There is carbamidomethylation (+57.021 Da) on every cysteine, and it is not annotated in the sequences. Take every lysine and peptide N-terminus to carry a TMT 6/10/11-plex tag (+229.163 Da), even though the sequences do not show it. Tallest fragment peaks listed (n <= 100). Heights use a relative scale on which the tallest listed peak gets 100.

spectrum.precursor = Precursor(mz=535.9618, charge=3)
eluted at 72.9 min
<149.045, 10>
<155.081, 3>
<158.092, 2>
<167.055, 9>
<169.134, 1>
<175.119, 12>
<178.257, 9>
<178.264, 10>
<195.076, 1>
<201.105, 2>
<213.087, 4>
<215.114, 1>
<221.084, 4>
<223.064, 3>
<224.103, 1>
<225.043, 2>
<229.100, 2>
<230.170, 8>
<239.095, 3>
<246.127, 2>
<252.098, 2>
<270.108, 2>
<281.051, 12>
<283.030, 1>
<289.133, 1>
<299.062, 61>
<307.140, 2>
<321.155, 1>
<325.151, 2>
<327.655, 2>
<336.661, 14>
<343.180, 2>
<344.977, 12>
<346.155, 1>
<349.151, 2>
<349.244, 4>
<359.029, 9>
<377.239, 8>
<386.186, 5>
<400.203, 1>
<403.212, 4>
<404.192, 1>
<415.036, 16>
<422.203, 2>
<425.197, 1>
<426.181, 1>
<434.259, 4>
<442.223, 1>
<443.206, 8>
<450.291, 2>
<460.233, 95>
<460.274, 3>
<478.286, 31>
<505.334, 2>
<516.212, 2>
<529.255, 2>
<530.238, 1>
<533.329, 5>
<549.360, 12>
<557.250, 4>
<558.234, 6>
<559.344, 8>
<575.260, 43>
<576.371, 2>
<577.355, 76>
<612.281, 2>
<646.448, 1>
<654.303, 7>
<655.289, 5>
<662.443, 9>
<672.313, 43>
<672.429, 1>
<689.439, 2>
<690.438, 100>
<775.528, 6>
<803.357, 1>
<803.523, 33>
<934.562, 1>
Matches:
* FTVLLMPN[+0.9840]GPMR [99%]
PTMs: deamidation on N8 | Monoisotopic mass: 1604.8621 Da | Measured neutral mass: 1604.864 Da | Order not shown by the fragments: P10-M11
Peak labels: 155.081 (internal GP) | 158.092 (y1-NH3) | 175.119 (y1) | 201.105 (internal MP-CO) | 213.087 (internal PN[+0.9840]) | 229.100 (internal MP) | 230.170 (whole tag) | 270.108 (internal PN[+0.9840]G) | 289.133 (y2-NH3) | 336.661 (y6²⁺) | 349.244 (a1) | 377.239 (b1) | 386.186 (y3-NH3) | 403.212 (y3) | 442.223 (y4-H2O) | 443.206 (y4-NH3) | 450.291 (a2) | 460.233 (y4) | 460.274 (b2-H2O) | 478.286 (b2) | 549.360 (a3) | 558.234 (y5-NH3) | 559.344 (b3-H2O) | 575.260 (y5) | 577.355 (b3) | 655.289 (y6-NH3) | 662.443 (a4) | 672.313 (y6) | 672.429 (b4-H2O) | 690.438 (b4) | 775.528 (a5) | 803.357 (y7) | 803.523 (b5) | 934.562 (b6)

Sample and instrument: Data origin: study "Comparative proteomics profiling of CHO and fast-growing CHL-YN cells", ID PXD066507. The sample was sourced from Cricetulus griseus. Conditions of this sample: tmt channels: CHO-K1-IgG cells, CHL-YN-IgG cells, lung tissue (triplicates); fraction: 23. The protease used was trypsin. Acquisition details: instrument Orbitrap Fusion Lumos, fragmentation HCD.